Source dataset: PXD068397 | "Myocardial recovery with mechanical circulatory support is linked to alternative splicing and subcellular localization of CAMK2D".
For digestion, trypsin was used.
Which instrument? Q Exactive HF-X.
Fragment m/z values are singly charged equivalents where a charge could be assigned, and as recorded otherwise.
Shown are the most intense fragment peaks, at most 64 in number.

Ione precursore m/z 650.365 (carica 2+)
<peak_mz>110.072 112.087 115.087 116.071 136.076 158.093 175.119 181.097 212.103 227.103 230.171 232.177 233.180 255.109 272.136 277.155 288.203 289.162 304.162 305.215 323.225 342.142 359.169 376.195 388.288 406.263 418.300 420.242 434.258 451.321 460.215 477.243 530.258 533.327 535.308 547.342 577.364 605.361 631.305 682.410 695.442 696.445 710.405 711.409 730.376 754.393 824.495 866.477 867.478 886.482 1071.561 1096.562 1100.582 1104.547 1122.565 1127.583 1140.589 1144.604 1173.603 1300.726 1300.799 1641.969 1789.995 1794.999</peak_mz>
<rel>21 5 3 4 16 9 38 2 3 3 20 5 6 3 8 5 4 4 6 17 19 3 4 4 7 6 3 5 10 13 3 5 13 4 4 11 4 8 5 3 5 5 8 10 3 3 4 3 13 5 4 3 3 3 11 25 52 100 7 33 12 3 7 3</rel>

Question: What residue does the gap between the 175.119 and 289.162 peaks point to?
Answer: The spacing comes out at 114.043. That corresponds to asparagine (N), residue mass 114.043.

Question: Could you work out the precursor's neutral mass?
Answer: 1298.715 Da. Working: subtract the proton mass 1.00728 from the m/z, then multiply by 2.

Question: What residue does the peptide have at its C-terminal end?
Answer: R, arginine.

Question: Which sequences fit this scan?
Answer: (tmtpro)-ELYLTSNR (prob. 0.99)

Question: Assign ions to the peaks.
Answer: 112.087 [immonium R-NH3], 136.076 [immonium Y], 158.093 [y1-NH3+], 175.119 [y1+], 272.136 [y2-NH3+], 289.162 [y2+], 305.215 [cleaved tag], 359.169 [y3-NH3+], 376.195 [y3+], 406.263 [a1+], 434.258 [b1+], 460.215 [y4-NH3+], 477.243 [y4+], 547.342 [b2+], 682.410 [a3+], 710.405 [b3+], 866.477 [y7+]

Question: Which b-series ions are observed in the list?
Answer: b1, b2 and b3.

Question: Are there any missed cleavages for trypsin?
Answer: There are none.

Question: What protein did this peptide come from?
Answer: Podocan (PODN, Q7Z5L7), residues 479 to 486.